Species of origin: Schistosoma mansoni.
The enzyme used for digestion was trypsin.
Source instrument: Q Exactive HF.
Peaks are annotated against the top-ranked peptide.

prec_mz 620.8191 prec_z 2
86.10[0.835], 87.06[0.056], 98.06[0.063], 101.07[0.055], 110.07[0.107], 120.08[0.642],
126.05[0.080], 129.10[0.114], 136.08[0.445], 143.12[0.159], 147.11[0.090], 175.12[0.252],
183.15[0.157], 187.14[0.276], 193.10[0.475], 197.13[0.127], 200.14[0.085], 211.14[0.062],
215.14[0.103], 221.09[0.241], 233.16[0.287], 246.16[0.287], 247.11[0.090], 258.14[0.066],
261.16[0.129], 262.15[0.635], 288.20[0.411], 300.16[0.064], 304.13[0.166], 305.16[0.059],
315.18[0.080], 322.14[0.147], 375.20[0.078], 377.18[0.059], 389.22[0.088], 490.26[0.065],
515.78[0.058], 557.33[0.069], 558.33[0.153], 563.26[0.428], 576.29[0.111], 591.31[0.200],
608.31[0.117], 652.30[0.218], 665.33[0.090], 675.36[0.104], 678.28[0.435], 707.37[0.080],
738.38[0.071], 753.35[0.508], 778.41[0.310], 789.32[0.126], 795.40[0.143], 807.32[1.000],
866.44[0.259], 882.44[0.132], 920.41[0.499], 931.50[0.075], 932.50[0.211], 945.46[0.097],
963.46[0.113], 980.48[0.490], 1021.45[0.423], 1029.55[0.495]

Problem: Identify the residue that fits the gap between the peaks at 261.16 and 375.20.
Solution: They sit 114.04 apart, and that matches asparagine (N) (residue mass 114.04).

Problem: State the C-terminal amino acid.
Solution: Arginine (R)

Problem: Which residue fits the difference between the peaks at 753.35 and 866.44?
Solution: The distance between the peaks is 113.09, which fits the residue mass of leucine or isoleucine (L/I), 113.08.

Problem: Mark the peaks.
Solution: 175.12 y1 +R; 246.16 y2 +A; 652.30 y5 +YQD; 753.35 y6 +T; 377.18 y6^2+; 866.44 y7 +L; 980.48 y8 +N; 261.16 b2 +LF; 375.20 b3 +N; 963.46 y8-NH3; 233.16 a2; 86.10 immonium L/I; 87.06 immonium N; 101.07 immonium Q; 120.08 immonium F; 136.08 immonium Y

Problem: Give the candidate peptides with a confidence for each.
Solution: {"LFNLTYQDAR": "99%"}
Likely co-fragmented peptide: GYTLEDWDSR [z=2] - 221.09 b2; 262.15 y2; 322.14 b3; 563.26 y4; 678.28 y5; 807.32 y6; 920.41 y7; 1021.45 y8